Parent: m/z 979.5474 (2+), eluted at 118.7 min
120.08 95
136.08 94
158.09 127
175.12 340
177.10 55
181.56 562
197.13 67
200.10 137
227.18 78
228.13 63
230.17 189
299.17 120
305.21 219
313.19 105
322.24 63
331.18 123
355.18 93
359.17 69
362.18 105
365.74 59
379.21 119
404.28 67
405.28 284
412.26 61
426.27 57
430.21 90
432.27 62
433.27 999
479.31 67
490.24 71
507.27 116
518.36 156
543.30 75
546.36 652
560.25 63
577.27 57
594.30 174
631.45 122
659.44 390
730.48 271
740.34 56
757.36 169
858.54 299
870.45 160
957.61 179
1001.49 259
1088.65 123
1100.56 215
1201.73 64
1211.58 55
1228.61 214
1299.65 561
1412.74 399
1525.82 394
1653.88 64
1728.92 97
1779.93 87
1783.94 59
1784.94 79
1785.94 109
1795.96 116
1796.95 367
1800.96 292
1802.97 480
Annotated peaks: y1 (175.12); y3 (379.21); y4 (507.27); y5 (594.30); y6 (757.36); y7 (870.45); y8 (1001.49); y9 (1100.56); y10 (1228.61); y11 (1299.65); y12 (1412.74); y13 (1525.82); b1 (433.27); b2 (546.36); b3 (659.44); b4 (730.48); b5 (858.54); b6 (957.61); b7 (1088.65); b8 (1201.73); y1-NH3 (158.09); y3-NH3 (362.18); y4-NH3 (490.24); y5-NH3 (577.27); y6-NH3 (740.34); y10-NH3 (1211.58); a1 (405.28); a2 (518.36); a3 (631.45); internal-AQ (200.10); internal-LI (227.18); internal-QV (228.13); internal-AQV (299.17); internal-IAQ (313.19); internal-QVM (359.17); internal-IAQV (412.26); internal-LIAQ (426.27); internal-AQVM (430.21); F immonium (120.08); Y immonium (136.08); whole tag (305.21)
Potential peptides:
1. (+304.21)-QLIAQVMLYSQGFR, very strong, 99%
Formula: C83[13C]7H145N21[15N]2O23S
Calculated mass: 1957.0780 Da
Precursor error: +1.2 ppm
Share of listed intensity explained: 72%
Bond coverage: 12 of 13
Protein: Cytoplasmic dynein 1 heavy chain 1 (DYNC1H1, Q14204)
Measured neutral mass: 1957.080 Da

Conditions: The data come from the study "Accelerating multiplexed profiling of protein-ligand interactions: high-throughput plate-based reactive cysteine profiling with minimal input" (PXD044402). organism=Homo sapiens. Sample conditions: strain: HEK293T; material: cell lysate; extract: DBIA-labelled cysteine peptides, streptavidin enrichment. The peptides result from digestion with trypsin. MS2 spectra: HCD, acquired on Orbitrap Eclipse.